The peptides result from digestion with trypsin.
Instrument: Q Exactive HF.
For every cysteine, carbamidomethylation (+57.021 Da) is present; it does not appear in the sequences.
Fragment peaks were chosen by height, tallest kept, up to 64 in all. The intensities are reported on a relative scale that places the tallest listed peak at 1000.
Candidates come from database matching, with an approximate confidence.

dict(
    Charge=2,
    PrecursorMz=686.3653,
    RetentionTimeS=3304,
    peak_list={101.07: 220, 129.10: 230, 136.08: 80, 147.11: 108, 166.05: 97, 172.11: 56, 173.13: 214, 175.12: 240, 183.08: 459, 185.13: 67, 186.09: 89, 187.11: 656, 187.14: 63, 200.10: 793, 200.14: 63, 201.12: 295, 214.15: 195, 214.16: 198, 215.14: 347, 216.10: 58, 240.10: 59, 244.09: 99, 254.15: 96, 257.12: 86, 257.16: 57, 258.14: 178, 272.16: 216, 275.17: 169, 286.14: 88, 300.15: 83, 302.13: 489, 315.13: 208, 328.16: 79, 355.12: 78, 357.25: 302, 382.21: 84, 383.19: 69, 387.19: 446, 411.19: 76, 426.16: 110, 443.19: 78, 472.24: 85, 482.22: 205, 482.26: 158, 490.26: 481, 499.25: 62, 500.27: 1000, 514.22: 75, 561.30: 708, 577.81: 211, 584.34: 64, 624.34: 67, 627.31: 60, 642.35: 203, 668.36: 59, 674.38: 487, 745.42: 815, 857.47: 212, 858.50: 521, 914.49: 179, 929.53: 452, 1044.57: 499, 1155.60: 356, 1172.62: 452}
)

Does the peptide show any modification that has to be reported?
No, none to report.

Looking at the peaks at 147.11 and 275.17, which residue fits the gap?
Here the gap is 128.06, a match for glutamine (Q) with its residue mass of 128.06.

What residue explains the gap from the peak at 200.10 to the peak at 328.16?
A gap of 128.06 fits glutamine (Q), residue mass 128.06.

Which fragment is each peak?
y1 +K at 147.11; y2 +Q at 275.17; y4 +SQ at 490.26; y5 +A at 561.30; y6 +L at 674.38; y7 +A at 745.42; y8 +L at 858.50; y9 +A at 929.53; y10 +D at 1044.57; y11 +Q at 1172.62; b2 +AQ at 200.10; b3 +Q at 328.16; b4 +D at 443.19; b5 +A at 514.22; b6 +L at 627.31; y1-H2O at 129.10; y2-H2O at 257.16; y2-NH3 at 258.14; y11-NH3 at 1155.60; y11-H2O(2+) at 577.81; b2-NH3 at 183.08; b4-NH3 at 426.16; a2 at 172.11; internal AL at 185.13; internal SQ at 216.10; internal QD at 244.09; internal LAS-H2O at 254.15; internal QQ at 257.12; internal LAS at 272.16; internal DAL at 300.15; internal QDA at 315.13; immonium Q at 101.07

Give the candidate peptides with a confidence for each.
AQQDALALASQQK
Probability correct: 0.99
Runners-up: -

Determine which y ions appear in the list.
y1, y2, y4, y5, y6, y7, y8, y9, y10 and y11.

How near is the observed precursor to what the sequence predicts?
Referenced to the computed m/z of 686.3650, the error is +0.5 ppm.

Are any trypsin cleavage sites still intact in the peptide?
Missed sites: 0.

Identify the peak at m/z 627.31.
The ion observed at m/z 627.31 is b6. It represents the first 6 residues (AQQDAL), charge 1+.